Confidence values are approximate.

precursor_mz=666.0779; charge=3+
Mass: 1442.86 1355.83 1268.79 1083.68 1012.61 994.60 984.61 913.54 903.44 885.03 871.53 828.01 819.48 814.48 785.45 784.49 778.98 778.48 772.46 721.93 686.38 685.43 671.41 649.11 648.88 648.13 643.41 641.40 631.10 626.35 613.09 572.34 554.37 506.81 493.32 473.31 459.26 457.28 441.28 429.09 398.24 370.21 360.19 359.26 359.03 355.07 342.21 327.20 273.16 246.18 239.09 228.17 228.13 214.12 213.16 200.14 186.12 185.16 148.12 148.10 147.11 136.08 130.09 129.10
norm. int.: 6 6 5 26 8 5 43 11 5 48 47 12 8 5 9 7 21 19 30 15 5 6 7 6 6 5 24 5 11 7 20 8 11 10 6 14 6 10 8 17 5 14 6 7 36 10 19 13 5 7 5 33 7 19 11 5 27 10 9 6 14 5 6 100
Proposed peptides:
- VKNVLSSGKVIVEGINLVK	very strong
PTMs: none
Molecular formula: C90H162N24O26
Precursor mass error: +1.3 ppm
Share of listed intensity explained: 77%
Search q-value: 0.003
Protein: Large ribosomal subunit protein uL24 (rplX, P60625)
Residues: 25-43
Taxon: Escherichia coli
Precursor neutral mass: 1995.212 Da
Labelled peaks: y1-H2O at 129.10, y17++ at 885.03, y8 at 871.53, y9 at 984.61, b2 at 228.17, y7 at 772.46, int(GK) at 186.12, y10 at 1083.68, y6 at 643.41, y15++ 13C at 778.98, int(NV) at 214.12, b3 at 342.21, y15++ at 778.48, y14++ at 721.93, y4 at 473.31, y1 at 147.11, int(NVL) at 327.20, y16++ at 828.01, b5 at 554.37, int(VL) at 213.16, b9 at 913.54, int(VL-CO) at 185.16, b9++ at 457.28, b10++ at 506.81, b8 at 785.45, b4 at 441.28, b16++ at 819.48, b10 at 1012.61, y3 at 359.26, int(IN) at 228.13, y2 at 246.18, int(SSGK) at 360.19, y13 at 1355.83, y14 at 1442.86, y1-NH3 at 130.09, int(IN-CO) at 200.14, y12 at 1268.79, int(SGK) at 273.16, b10-H2O at 994.60, b6 at 641.40, int(GINL) at 398.24

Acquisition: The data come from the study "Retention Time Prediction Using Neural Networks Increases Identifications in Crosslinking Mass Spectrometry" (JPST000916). The origin of the sample is Escherichia coli. The sample: material: Fanconi anaemia monoubiquitin ligase complex; extract: SCX fractionation; fraction: SCX 25 to 28. The digest was prepared with trypsin. Source instrument: Q Exactive.